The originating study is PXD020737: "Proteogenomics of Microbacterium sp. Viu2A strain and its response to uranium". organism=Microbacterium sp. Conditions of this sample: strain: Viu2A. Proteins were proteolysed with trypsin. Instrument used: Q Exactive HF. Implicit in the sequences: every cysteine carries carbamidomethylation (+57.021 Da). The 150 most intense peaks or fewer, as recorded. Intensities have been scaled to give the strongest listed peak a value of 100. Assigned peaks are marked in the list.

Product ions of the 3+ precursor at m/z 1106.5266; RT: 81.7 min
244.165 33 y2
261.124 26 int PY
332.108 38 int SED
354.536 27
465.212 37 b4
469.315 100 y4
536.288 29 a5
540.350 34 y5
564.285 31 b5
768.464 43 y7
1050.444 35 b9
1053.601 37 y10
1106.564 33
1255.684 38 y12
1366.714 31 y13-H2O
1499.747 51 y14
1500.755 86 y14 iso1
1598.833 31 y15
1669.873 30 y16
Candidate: FGPYVQENDPVSEDAAVDETTGEVVEAPKPK
Certainty: 90%
Modified residues: none
Backbone bonds with an ion: 12 of 30
Precursor neutral mass: 3316.558 Da